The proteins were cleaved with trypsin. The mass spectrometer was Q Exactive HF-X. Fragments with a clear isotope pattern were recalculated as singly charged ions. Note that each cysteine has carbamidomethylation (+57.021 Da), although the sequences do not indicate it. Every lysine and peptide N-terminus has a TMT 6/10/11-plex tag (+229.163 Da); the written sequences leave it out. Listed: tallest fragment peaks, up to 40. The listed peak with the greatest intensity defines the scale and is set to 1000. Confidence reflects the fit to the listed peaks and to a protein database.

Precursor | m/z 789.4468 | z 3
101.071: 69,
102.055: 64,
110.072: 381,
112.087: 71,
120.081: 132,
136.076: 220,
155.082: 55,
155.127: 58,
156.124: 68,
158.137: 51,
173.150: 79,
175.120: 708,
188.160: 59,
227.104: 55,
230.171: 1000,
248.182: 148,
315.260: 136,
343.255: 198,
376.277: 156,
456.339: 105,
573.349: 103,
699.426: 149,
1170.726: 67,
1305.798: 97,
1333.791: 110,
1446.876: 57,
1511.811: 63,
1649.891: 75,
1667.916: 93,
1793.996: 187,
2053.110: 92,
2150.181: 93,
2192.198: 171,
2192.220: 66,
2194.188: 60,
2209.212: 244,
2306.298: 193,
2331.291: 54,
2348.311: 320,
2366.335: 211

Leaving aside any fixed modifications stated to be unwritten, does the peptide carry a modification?
No, there is none to report.

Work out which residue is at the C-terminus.
The residue is arginine (R).

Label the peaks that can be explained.
immonium E = 102.055; immonium R-NH3 = 112.087; immonium Y = 136.076; y1 = 175.120; whole tag = 230.171; a1 = 315.260; b1 = 343.255; b2 = 456.339; y4 = 573.349; b5 = 699.426; b7 = 1170.726; a8 = 1305.798; b8 = 1333.791; b9 = 1446.876; y11-H2O = 1649.891; y11 = 1667.916; b12 = 1793.996; b15 = 2192.220; precursor = 2366.335

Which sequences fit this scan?
ILAGDKNYITMDELRR (99%)